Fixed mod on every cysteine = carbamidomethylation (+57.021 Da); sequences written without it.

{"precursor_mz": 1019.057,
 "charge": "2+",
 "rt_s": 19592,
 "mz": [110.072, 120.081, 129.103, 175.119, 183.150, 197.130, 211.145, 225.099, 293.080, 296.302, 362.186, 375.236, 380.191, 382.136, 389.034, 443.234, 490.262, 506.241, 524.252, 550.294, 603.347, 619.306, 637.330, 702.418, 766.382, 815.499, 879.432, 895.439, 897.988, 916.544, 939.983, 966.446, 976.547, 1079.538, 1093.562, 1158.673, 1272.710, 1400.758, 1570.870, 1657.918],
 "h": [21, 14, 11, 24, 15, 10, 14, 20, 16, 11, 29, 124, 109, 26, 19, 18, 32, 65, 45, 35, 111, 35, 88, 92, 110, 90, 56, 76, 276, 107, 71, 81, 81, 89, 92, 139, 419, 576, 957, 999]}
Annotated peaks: 175.12 (y1 +R) | 375.24 (y3 +SL) | 490.26 (y4 +D) | 603.35 (y5 +L) | 702.42 (y6 +V) | 815.50 (y7 +L) | 916.54 (y8 +T) | 1158.67 (y10 +EL) | 1272.71 (y11 +N) | 1400.76 (y12 +Q) | 1570.87 (y14 +GL) | 1657.92 (y15 +S) | 897.99 (y16^2 +H) | 380.19 (b3 +LEH) | 524.25 (b5 +SG) | 637.33 (b6 +L) | 879.43 (b8 +QN) | 362.19 (b3-H2O) | 506.24 (b5-H2O) | 225.10 (HS internal) | 110.07 (imm(H))
Peptide matches:
1. LEHSGLQNELTLVLDSLR	0.99
Mods: none
Chemical formula: C88H149N25O30
Theoretical neutral mass: 2036.0902 Da
Protein: Putative Pb-reticulocyte-binding protein (BN1205_060210, A0A125YNU0)
Measured neutral mass: 2036.099 Da

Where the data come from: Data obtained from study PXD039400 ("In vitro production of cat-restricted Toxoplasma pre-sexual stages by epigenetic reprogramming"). The study's record names Homo sapiens and Toxoplasma gondii RH. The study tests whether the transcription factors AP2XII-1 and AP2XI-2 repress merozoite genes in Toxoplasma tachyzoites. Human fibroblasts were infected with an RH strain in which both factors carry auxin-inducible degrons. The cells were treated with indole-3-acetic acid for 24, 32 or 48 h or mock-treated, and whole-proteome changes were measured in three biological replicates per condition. Recorded for this sample: strain: RH AP2XII-1 mAID / AP2XI-2 mAID; material: infected human foreskin fibroblast cells; genotype: AP2XII-1 and AP2XI-2 conditional double knockdown (auxin-inducible degron); treatment: indole-3-acetic acid (AP2 depletion); time: 48 h; medium: DMEM with 10% fetal bovine serum. Enzymatic digestion was performed using trypsin. The measurements were made on Q Exactive HF.